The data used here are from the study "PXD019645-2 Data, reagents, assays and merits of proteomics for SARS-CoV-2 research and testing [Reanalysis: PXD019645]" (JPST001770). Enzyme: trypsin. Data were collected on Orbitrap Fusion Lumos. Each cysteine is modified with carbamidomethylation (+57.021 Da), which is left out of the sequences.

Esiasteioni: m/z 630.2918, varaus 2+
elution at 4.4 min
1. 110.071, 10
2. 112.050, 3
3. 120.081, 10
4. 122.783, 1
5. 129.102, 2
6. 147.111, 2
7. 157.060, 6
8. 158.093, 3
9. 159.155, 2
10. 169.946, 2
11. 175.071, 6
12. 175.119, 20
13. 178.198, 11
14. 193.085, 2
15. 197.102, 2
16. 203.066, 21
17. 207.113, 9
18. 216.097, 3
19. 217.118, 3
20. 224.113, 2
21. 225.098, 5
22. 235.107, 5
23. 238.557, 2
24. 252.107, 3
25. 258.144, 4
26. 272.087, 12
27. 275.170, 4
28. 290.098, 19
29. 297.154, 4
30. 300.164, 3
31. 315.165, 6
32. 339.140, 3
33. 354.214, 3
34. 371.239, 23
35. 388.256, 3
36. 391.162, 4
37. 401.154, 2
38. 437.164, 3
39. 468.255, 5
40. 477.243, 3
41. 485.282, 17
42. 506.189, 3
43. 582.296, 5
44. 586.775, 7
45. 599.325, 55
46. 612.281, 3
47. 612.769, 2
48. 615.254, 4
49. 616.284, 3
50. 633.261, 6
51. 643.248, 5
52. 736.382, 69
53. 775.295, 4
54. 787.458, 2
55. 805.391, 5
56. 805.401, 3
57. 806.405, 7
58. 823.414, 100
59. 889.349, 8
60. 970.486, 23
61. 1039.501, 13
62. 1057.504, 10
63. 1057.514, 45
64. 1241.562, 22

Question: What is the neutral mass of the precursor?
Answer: 1258.569 Da = 2 × (m/z − 1.00728).

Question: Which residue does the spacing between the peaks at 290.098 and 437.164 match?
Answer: Gap 147.066: phenylalanine (F), residue mass 147.068.

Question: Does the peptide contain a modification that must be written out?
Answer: No, none.

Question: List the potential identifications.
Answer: SDSFSHNNPVR [confident]

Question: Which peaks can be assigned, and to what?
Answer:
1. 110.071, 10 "immonium H"
2. 112.050, 3 "unknown"
3. 120.081, 10 "immonium F"
4. 122.783, 1 "unknown"
5. 129.102, 2 "unknown"
6. 147.111, 2 "unknown"
7. 157.060, 6 "unknown"
8. 158.093, 3 "y1-NH3"
9. 159.155, 2 "unknown"
10. 169.946, 2 "unknown"
11. 175.071, 6 "a2"
12. 175.119, 20 "y1"
13. 178.198, 11 "unknown"
14. 193.085, 2 "unknown"
15. 197.102, 2 "int(SH-CO)"
16. 203.066, 21 "b2"
17. 207.113, 9 "int(SF-CO)"
18. 216.097, 3 "unknown"
19. 217.118, 3 "unknown"
20. 224.113, 2 "int(HN-CO)"
21. 225.098, 5 "int(SH)"
22. 235.107, 5 "int(SF)"
23. 238.557, 2 "unknown"
24. 252.107, 3 "int(HN)"
25. 258.144, 4 "unknown"
26. 272.087, 12 "b3-H2O"
27. 275.170, 4 "unknown"
28. 290.098, 19 "b3"
29. 297.154, 4 "unknown"
30. 300.164, 3 "y5 2+"
31. 315.165, 6 "unknown"
32. 339.140, 3 "int(SHN)"
33. 354.214, 3 "y3-NH3"
34. 371.239, 23 "y3"
35. 388.256, 3 "unknown"
36. 391.162, 4 "unknown"
37. 401.154, 2 "unknown"
38. 437.164, 3 "b4"
39. 468.255, 5 "y4-NH3"
40. 477.243, 3 "unknown"
41. 485.282, 17 "y4"
42. 506.189, 3 "b5-H2O"
43. 582.296, 5 "y5-NH3"
44. 586.775, 7 "y10 2+"
45. 599.325, 55 "y5"
46. 612.281, 3 "unknown"
47. 612.769, 2 "unknown"
48. 615.254, 4 "unknown"
49. 616.284, 3 "unknown"
50. 633.261, 6 "unknown"
51. 643.248, 5 "b6-H2O"
52. 736.382, 69 "y6"
53. 775.295, 4 "b7"
54. 787.458, 2 "unknown"
55. 805.391, 5 "unknown"
56. 805.401, 3 "y7-H2O"
57. 806.405, 7 "unknown"
58. 823.414, 100 "y7"
59. 889.349, 8 "b8"
60. 970.486, 23 "y8"
61. 1039.501, 13 "y9-H2O"
62. 1057.504, 10 "unknown"
63. 1057.514, 45 "y9"
64. 1241.562, 22 "unknown"

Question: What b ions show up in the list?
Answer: b2, b3, b4, b7 and b8.

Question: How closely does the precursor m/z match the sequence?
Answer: Theory gives m/z 630.2918; the error is then 0.0 ppm.

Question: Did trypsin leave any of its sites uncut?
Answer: Zero missed sites.